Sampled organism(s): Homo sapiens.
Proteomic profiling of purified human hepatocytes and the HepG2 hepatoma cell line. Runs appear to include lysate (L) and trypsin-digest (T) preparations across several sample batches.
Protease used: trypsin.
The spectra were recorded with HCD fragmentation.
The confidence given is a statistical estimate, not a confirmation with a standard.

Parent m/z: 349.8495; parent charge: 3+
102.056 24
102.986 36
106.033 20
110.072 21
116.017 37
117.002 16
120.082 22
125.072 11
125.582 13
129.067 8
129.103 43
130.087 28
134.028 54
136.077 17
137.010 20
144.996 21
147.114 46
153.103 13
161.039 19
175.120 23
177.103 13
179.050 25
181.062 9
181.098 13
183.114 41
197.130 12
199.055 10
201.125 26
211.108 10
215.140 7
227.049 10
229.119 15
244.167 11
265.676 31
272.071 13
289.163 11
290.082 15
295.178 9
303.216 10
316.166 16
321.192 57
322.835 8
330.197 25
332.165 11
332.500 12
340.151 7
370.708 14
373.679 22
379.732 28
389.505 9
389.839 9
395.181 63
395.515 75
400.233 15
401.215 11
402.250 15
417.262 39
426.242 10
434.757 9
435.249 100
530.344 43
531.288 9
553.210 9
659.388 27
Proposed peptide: C[Carbamidomethyl]Q[Deamidated]VELNRK - secure, 99%
Modifications: carbamidomethylation on C1 and deamidation on Q2; Bond coverage: 6 of 7; Taxon: Homo sapiens; Neutral mass: 1046.527 Da
Ion assignments: 102.056 -> imm E; 129.103 -> y1-H2O; 130.087 -> y1-NH3; 147.114 -> y1; 265.676 -> y4(2+); 272.071 -> b2-H2O; 290.082 -> b2; 303.216 -> y2; 321.192 -> y5-H2O(2+); 330.197 -> y5(2+); 379.732 -> y6(2+); 400.233 -> y3-NH3; 417.262 -> y3; 435.249 -> y7-H2O(2+); 530.344 -> y4; 659.388 -> y5